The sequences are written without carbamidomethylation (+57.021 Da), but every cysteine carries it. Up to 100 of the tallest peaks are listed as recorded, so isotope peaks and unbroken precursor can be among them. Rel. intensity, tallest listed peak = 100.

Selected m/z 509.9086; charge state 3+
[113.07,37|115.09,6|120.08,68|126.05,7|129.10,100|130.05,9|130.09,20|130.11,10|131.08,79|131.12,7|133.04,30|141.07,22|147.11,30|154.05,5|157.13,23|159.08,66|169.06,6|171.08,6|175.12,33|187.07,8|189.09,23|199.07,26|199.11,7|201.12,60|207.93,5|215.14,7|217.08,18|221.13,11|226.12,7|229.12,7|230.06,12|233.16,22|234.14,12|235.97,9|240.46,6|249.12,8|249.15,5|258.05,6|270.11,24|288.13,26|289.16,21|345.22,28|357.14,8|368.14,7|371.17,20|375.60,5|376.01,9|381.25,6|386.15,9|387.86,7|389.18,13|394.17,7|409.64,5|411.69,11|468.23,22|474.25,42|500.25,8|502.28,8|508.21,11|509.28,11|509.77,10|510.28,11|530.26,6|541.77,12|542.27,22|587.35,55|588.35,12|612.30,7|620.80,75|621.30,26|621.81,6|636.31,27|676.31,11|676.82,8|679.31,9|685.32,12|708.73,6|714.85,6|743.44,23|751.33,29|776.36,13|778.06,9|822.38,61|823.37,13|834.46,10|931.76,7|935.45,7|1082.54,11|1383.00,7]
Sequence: ASEGTFIADKNCSK (almost certain, 99%)
Mods: only the fixed ones
Mass error: +0.3 ppm
Explained intensity: 48%
Cleavages seen: 11 of 13
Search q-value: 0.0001
Protein match: Proteasome subunit beta (TRIADDRAFT_21588, B3RNU6)
Fragment annotation:
147.11	y1
234.14	y2
394.17	y3
508.21	y4
636.31	y5
751.33	y6
822.38	y7
411.69	y7++
468.23	y8++
1082.54	y9
541.77	y9++
620.80	y11++
685.32	y12++
159.08	b2
129.10	y1-H2O
130.09	y1-NH3
676.31	y12-H2O++
141.07	b2-H2O
270.11	b3-H2O
131.08	a2
120.08	F immonium
133.04	C(cam) immonium
130.11	y1-H2O 13C
621.30	y11++ 13C
676.82	y12-H2O++ 13C
823.37	y7 13C

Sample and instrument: The specimen is from Trichoplax sp. H2. Experimental condition: material: whole animals. Cleavage enzyme: trypsin. Instrument = Q Exactive; fragmentation = HCD.